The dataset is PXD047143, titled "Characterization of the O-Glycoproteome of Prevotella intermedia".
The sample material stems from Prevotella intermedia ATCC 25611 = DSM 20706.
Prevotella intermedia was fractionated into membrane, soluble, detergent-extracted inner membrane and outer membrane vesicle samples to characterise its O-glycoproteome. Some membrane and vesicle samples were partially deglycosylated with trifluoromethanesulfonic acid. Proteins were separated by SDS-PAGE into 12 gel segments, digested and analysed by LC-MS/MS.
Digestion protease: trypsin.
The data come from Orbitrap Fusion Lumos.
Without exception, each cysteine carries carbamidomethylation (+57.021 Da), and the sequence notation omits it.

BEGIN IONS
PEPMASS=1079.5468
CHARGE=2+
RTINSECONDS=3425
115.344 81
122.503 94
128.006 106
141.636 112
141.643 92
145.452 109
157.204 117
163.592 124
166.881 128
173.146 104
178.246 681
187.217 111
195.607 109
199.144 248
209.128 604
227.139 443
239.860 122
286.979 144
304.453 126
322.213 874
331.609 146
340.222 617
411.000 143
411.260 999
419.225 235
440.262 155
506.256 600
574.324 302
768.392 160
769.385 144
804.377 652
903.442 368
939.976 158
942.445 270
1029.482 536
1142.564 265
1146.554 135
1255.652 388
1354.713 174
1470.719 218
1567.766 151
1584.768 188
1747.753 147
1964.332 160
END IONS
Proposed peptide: [Delta:H(2)C(2)]-VTLAYDDVLLSSSYVSGTNK (90%)
Explained intensity: 67%
Cleavages seen: 12 of 19
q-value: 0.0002
Peak identities: 199.144 is a2, 209.128 is b2-H2O, 227.139 is b2, 322.213 is b3-H2O, 340.222 is b3, 411.260 is b4, 419.225 is y4, 506.256 is y5, 574.324 is b5, 768.392 is y7, 804.377 is b7, 903.442 is b8, 942.445 is y9, 1029.482 is y10, 1142.564 is y11, 1255.652 is y12, 1354.713 is y13, 1584.768 is y15